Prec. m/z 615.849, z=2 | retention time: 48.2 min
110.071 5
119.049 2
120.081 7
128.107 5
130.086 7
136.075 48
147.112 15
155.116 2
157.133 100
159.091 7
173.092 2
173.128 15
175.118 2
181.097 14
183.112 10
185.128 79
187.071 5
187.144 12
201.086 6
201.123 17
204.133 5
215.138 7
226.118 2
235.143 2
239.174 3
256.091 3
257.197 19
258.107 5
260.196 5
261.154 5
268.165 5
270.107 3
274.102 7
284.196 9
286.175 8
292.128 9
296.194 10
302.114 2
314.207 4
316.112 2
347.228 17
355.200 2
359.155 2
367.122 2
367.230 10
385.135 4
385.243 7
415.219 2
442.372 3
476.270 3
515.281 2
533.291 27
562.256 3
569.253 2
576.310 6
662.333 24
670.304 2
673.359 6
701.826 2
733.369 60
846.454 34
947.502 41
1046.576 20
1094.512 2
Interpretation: AIVTLAEGESIK, confident, 99%
Elemental formula: C54H95N13O19; Cleavages seen: 10 of 11; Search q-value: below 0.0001; Neutral mass: 1229.683 Da; Order not fixed by the main ion series: A1-I2
Annotation: 147.112 is y1 | 260.196 is y2 | 347.228 is y3 | 476.270 is y4 | 533.291 is y5 | 662.333 is y6 | 733.369 is y7 | 846.454 is y8 | 947.502 is y9 | 1046.576 is y10 | 185.128 is b2 | 284.196 is b3 | 385.243 is b4 | 130.086 is y1-17 | 515.281 is y5-18 | 415.219 is y8-17^2 | 367.230 is b4-18 | 157.133 is a2 | 173.092 is internal AE-28 | 173.128 is internal VT-28 | 183.112 is internal VT-18 | 187.071 is internal EG | 187.144 is internal TL-28 | 201.086 is internal AE | 201.123 is internal VT | 215.138 is internal TL | 256.091 is internal GES-18 | 258.107 is internal AEG | 268.165 is internal TLA-18 | 274.102 is internal GES | 286.175 is internal TLA | 296.194 is internal IVT-18 | 314.207 is internal IVT | 316.112 is internal EGE

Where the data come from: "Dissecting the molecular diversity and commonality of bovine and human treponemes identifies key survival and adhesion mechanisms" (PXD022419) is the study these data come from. Cell pellets lysed in SDS/DTT with heating and sonication, FASP digestion with trypsin, desalted; nanoLC on a 50 cm C18 column with a 90 min gradient; Q Exactive data-dependent top-10 HCD. Sample details: material: cell pellet. The peptides come from proteins digested with trypsin. The data come from Q Exactive.